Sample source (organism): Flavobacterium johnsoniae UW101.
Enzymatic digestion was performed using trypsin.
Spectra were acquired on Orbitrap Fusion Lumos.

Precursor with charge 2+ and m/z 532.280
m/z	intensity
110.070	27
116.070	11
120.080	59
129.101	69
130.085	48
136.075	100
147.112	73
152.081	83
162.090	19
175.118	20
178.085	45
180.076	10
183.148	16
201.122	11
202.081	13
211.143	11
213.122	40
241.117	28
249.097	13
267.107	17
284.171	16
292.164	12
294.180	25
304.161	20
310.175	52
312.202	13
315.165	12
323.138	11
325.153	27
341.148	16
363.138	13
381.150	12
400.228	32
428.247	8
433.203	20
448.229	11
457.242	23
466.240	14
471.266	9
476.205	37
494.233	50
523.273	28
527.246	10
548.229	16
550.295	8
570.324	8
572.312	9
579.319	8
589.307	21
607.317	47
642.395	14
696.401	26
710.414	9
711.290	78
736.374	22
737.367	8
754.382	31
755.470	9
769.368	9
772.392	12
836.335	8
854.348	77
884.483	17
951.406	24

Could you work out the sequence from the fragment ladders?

Neutral precursor mass: 1062.545 Da, from m/z 532.280 at charge 2+.

The y ions, taken from the C-terminus, build up from water plus a proton (19.018):
y1 147.112: +128.094 = K
y2 310.175: +163.063 = Y
y3 457.242: +147.067 = F
y4 570.324: +113.082 = L/I
y(n) 884.483: +314.159 = a gap that may be K + W (this step gives no order)
Step from the last y ion to MH+: 179.07 = H with the terminal +42.01

Series: b; read from: N-terminus; start: a proton (1.007):
b1 180.076: +179.069 = H with the terminal +42.01
b2 267.107: +87.031 = S
b3 381.150: +114.043 = N
b4 494.233: +113.083 = L/I
b5 607.317: +113.084 = L/I
b6 754.382: +147.065 = F
From the last b ion to the whole peptide (MH+, less water): 291.16 = a gap that may be K + Y (this step gives no order)

Peptide match [+42.0106]-HSNLLFYK; calc. mass 1062.550 Da. The mass differences alone cannot distinguish L from I.

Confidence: 85%
Identified fragments: 110.07 -> imm. H | 120.08 -> imm. F | 129.10 -> y1-18 | 130.09 -> y1-17 | 136.08 -> imm. Y | 147.11 -> y1 | 152.08 -> a1 | 180.08 -> b1 | 202.08 -> int(SN) | 249.10 -> b2-18 | 267.11 -> b2 | 292.16 -> y2-18 | 304.16 -> b5^2 | 310.18 -> y2 | 315.17 -> int(SNL) | 363.14 -> b3-18 | 381.15 -> b3 | 428.25 -> int(SNLL) | 457.24 -> y3 | 466.24 -> a4 | 494.23 -> b4 | 523.27 -> precursor-18^2 | 570.32 -> y4 | 579.32 -> a5 | 589.31 -> b5-18 | 607.32 -> b5 | 736.37 -> b6-18 | 754.38 -> b6 | 884.48 -> y7